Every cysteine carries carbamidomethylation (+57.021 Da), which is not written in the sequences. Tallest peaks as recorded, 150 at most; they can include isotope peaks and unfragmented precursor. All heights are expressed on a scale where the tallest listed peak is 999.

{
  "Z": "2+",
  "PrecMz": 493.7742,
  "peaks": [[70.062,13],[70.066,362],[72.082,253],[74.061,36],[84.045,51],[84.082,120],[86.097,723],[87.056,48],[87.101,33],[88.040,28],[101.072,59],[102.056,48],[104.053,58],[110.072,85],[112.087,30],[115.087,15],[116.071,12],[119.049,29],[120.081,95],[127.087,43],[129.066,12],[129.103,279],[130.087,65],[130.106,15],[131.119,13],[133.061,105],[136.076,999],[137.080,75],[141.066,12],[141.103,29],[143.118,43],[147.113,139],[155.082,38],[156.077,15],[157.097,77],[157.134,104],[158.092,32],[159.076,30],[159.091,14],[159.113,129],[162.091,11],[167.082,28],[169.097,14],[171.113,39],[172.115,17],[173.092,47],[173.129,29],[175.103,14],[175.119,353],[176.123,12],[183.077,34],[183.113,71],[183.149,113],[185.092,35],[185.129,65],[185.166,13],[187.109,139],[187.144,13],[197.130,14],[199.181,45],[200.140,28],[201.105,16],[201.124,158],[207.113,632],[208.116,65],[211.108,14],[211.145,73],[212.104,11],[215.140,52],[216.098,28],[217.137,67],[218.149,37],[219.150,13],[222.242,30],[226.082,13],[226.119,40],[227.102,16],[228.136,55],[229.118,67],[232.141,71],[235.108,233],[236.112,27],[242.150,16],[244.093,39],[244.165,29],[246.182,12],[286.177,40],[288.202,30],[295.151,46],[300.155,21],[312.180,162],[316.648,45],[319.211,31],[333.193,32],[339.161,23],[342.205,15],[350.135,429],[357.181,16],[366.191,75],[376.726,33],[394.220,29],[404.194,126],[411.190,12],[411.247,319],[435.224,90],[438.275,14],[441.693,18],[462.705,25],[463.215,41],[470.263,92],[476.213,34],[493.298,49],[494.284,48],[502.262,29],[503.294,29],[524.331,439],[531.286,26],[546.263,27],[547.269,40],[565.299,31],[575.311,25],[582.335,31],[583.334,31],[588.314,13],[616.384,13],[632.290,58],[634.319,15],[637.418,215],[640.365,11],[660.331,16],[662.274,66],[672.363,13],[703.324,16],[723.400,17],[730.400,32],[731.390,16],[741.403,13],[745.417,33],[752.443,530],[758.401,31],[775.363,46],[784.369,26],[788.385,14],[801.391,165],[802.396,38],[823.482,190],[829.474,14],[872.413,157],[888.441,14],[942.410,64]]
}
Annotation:
y_1 +R 175.119
y_2 +H 312.180
y_3 +V 411.247
y_4 +I 524.331
y_5 +I 637.418
y_5^2 319.211
y_6 +D 752.443
y_6^2 376.726
y_7 +A 823.482
b_2 +YA 235.108
b_3 +D 350.135
b_4 +I 463.215
y_1-NH3 158.092
y_2-NH3 295.151
y_3-NH3 394.220
a_2 207.113
a_4 435.224
DI-CO internal 201.124
DI internal 229.118
ADI internal 300.155
DII internal 342.205
imm(V) 72.082
imm(L/I) 86.097
imm(D) 88.040
imm(H) 110.072
imm(R-NH3) 112.087
imm(Y) 136.076
imm(L/I) M+1 87.101
imm(Y) M+1 137.080
y_1 M+1 176.123
a_2 M+1 208.116
b_2 M+1 236.112
Assignment: YADIIVHR, near certain
Mods: none | Elemental formula: C45H71N13O12 | Share of listed intensity explained: 54% | Bond coverage: 7 of 7 | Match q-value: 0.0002

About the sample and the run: The sample was taken from Sordaria macrospora. Sample details: material: mycelium; medium: Sordaria Westergaard's medium with 50 nM biotin and 40 mg/L arginine; time: 4 days growth; treatment: biotin boost 10 µM, 30 min; extract: biotin affinity purification (Strep-Tactin). The proteins were cleaved with trypsin. Instrument for these spectra: Q Exactive HF. The software merged each recognised isotope cluster into one peak at charge 1.